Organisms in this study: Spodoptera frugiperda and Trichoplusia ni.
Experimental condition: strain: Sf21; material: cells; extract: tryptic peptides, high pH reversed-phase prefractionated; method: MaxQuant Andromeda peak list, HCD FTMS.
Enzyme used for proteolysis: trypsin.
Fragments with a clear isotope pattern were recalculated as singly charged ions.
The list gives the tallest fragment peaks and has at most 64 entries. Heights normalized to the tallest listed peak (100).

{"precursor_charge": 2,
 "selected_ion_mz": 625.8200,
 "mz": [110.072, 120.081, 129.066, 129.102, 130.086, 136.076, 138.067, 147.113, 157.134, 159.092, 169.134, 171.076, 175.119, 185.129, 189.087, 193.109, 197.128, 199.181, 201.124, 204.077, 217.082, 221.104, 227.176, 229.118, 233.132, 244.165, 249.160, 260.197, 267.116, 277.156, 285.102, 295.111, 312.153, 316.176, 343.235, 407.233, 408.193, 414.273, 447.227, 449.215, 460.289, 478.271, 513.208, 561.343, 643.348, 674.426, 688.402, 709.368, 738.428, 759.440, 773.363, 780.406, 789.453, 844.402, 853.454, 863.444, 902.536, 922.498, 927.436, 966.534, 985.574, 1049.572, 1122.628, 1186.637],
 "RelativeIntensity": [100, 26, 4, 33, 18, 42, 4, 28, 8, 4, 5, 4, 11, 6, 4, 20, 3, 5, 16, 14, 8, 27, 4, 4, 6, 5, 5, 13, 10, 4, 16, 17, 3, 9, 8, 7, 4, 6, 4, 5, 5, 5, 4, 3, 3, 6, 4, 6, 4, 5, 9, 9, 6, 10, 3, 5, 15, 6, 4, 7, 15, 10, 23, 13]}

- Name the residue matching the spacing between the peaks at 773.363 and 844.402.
  Here the gap is 71.039, a match for alanine (A) with its residue mass of 71.037.

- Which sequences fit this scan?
  HM(+15.99)LDLFAM(+15.99)LK (confidence 99%)

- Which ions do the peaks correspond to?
  y1: 147.113
y2: 260.197
y3: 407.233
y4: 478.271
y6: 738.428
y7: 853.454
y8: 966.534
b2: 285.102
b4: 513.208
b6: 773.363
b7: 844.402
y1-H2O: 129.102
y1-NH3: 130.086
y3-CH4SO: 343.235
y4-CH4SO: 414.273
y5-CH4SO: 561.343
y6-CH4SO: 674.426
y7-CH4SO: 789.453
y8-CH4SO: 902.536
y9-CH4SO: 1049.572
b2-CH4SO: 221.104
b4-CH4SO: 449.215
b6-CH4SO: 709.368
b7-CH4SO: 780.406
b8-CH4SO: 927.436
int DLFA: 447.227
imm(H): 110.072
imm(F): 120.081

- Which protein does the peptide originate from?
  Phosphorylase b kinase regulatory subunit (LOC118273175, A0A9R0EBH1, Spodoptera frugiperda), residues 626 to 635 (shared; other genes: 2).

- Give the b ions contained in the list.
  b2, b4, b6 and b7.

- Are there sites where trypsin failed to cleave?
  No missed sites.